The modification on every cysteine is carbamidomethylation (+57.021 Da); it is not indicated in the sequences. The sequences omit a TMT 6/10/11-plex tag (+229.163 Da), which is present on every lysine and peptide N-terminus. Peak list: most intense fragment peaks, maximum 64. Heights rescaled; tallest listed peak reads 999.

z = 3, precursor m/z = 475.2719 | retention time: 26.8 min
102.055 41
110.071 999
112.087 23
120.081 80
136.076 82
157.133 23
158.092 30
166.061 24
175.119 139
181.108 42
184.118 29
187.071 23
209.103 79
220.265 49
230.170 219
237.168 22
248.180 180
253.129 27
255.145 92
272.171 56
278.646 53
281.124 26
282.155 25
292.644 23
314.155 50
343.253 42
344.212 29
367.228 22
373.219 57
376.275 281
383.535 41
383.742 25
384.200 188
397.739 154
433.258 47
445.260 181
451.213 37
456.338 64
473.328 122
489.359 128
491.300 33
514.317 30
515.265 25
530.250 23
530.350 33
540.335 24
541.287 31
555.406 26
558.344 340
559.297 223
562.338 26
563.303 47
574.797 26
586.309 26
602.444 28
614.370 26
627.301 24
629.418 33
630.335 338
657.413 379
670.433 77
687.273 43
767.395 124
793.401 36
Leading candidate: NTLVHAWTPR (confidence 0.99)
Elemental formula: C62[13C]4H103N18[15N]O16
Calculated monoisotopic mass: 1422.7935 Da
Mass error: +0.3 ppm
Matched intensity: 66%
Bond coverage: 9 of 9
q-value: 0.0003
Assignments: 110.071: immonium H; 657.413: b4; 558.344: b3; 630.335: y5; 559.297: y4; 230.170: intact tag; 384.200: y6 2+; 445.260: b2; 397.739: b5 2+; 175.119: y1; 767.395: y6; 255.145: y2-NH3; 209.103: internal HA; 373.219: y3; 272.171: y2; 433.258: b6 2+; 181.108: internal HA-CO; 530.350: a3; 629.418: a4; 541.287: y4-H2O; 158.092: y1-NH3; 344.212: b1; 540.335: b3-H2O; 112.087: immonium R-NH3

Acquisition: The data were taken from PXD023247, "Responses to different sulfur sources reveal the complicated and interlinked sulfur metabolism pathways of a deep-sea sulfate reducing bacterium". The sample derives from Oceanidesulfovibrio marinus. A sulfate-reducing bacterium isolated from deep-sea cold seep sediment was grown in sulfate-reducing medium with different added sulfur sources (sulfate, thiosulfate, sulfite, sulfide) or incubated in situ at a cold seep versus the laboratory, and its proteome was compared by TMT-labelled quantitative proteomics. The runs are high-pH reverse-phase fractions of a pooled TMT-labelled peptide mixture. Sample details: run type: fraction series; strain: CS1; material: cells. The peptides come from proteins digested with trypsin. Measured on Q Exactive Plus (HCD).